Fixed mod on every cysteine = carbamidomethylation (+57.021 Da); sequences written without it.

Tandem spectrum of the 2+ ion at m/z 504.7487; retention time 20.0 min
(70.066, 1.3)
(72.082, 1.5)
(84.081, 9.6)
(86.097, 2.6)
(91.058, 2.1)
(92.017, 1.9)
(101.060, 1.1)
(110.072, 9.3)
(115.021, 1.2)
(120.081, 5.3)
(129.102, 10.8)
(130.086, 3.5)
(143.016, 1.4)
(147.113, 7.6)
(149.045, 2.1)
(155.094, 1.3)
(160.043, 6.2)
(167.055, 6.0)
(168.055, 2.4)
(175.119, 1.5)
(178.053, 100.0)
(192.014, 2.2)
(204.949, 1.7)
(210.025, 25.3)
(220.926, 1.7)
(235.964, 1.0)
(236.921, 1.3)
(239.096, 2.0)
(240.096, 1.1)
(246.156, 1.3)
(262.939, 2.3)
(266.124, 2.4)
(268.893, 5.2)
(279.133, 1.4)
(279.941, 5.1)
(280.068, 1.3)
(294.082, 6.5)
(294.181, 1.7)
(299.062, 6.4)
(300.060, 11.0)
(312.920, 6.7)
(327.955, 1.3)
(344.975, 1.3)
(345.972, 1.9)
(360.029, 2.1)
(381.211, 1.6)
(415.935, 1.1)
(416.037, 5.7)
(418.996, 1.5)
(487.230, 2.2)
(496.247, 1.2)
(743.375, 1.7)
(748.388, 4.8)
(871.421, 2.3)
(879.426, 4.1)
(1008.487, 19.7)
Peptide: HQNTFSFK - fairly high
Modified residues: none | Calculated monoisotopic mass: 1007.4825 Da | Precursor error: +0.4 ppm | Share of listed intensity explained: 24% | Backbone bonds with an ion: 5 of 7 | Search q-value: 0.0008 | Order not shown by the fragments: N3-F5
Matched peaks:
147.113	y1
294.181	y2
381.211	y3
743.375	y6
871.421	y7
266.124	b2
129.102	y1-H2O
130.086	y1-NH3
1008.487	precursor
84.081	imm K-NH3
110.072	imm H
120.081	imm F

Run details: Tagged SARS-CoV-2 proteins expressed in human cells, affinity purified with interacting host proteins, digested and analysed by LC-MS/MS on a Q Exactive Plus; results processed with MaxQuant. The proteins underwent trypsin digestion. The experiment used Q Exactive Plus as its mass spectrometer.